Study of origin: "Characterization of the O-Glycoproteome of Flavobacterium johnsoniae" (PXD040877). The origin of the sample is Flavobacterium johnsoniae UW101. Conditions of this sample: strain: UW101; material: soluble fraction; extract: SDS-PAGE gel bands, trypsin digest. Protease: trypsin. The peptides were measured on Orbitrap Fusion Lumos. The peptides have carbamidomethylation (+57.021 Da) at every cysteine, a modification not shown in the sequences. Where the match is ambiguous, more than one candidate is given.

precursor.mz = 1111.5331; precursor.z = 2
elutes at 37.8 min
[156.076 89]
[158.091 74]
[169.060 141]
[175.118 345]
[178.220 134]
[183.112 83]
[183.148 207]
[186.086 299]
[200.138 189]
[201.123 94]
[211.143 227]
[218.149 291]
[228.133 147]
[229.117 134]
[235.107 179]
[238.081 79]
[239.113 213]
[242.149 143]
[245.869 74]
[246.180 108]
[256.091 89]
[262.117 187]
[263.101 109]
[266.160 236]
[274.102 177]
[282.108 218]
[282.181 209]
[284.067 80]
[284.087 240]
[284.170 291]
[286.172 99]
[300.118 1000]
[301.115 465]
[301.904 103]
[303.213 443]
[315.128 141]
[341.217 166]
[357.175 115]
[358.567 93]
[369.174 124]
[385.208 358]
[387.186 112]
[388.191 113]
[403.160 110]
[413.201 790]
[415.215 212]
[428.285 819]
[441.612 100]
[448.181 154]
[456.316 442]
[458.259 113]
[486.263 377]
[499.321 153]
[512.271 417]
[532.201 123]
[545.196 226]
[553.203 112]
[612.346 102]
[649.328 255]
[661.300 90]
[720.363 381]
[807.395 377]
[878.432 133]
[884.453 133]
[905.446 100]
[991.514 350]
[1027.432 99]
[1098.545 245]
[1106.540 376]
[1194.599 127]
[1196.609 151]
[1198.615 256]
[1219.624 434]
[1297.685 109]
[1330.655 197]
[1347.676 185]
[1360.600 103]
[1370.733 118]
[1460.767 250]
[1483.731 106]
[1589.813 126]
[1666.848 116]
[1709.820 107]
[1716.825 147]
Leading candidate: GQDFNAELQLDLASAYTTHK
Certainty: secure
Modified residues: none
Molecular formula: C97H148N26O34
Calculated mass: 2221.0651 Da
Share of listed intensity explained: 33%
Protein: Chaperone DnaJ domain protein (Fjoh_2374, A5FHB1)
Residues: 137-156
Observed mass: 2221.052 Da
Order not shown by the fragments: G1-Q2, N5-A6, H19-K20
Peak assignments:
y2+	284.170
y4+	486.263
y5+	649.328
y6+	720.363
y7+	807.395
y8+	878.432
y9+	991.514
y10+	1106.540
y11+	1219.624
y12+	1347.676
y13+	1460.767
y14+	1589.813
b2+	186.086
b3+	301.115
b4+	448.181
y2-H2O+	266.160
y12-NH3+	1330.655
b2-NH3+	169.060
b3-NH3+	284.087
b5-NH3+	545.196
a2+	158.091
int. NAE	315.128
int. QLD	357.175
int. DLAS	387.186